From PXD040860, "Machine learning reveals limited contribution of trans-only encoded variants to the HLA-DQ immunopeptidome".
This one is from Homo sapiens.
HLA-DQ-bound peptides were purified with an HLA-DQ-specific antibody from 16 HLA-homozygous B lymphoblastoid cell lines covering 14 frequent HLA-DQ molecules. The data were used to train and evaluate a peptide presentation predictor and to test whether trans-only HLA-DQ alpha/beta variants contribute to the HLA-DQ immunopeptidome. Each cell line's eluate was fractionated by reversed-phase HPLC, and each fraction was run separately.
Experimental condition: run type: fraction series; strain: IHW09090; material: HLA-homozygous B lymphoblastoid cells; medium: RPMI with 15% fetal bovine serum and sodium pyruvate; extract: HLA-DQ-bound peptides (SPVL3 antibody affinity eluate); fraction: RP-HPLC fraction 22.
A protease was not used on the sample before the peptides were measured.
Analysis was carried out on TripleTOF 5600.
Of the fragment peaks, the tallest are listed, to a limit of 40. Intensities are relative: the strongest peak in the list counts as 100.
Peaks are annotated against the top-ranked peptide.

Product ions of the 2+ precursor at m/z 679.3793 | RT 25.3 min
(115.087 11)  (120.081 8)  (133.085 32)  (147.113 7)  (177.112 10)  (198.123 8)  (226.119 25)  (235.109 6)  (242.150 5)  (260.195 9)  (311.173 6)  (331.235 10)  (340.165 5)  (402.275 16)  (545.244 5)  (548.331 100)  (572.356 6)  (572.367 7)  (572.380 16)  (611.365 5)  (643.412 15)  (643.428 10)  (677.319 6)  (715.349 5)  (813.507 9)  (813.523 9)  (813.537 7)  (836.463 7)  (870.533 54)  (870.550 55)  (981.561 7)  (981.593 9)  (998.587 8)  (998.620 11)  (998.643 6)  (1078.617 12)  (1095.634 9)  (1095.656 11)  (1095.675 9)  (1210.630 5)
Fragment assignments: 147.11 = y1, 260.20 = y2, 331.24 = y3, 402.28 = y4, 572.38 = y6, 643.41 = y7, 813.52 = y9, 870.53 = y10, 998.59 = y11, 1095.66 = y12, 548.33 = y12 2+, 545.24 = b5, 715.35 = b7, 981.56 = y11-NH3, 1078.62 = y12-NH3, 235.11 = a2, 198.12 = internal-PQ-CO, 226.12 = internal-PQ, 242.15 = internal-GLA, 340.17 = internal-PQGG, 120.08 = F immonium
Candidates, best first:
- FDPQGGLAGIAAIK: 99%
Mods: none
Molecular formula: C62H100N16O18
Error: +2.9 ppm
Matched intensity: 61%
Cleavages seen: 10 of 13
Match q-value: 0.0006
From protein: HLA class II histocompatibility antigen, DO alpha chain (HLA-DOA, P06340)
Protein positions: 80-93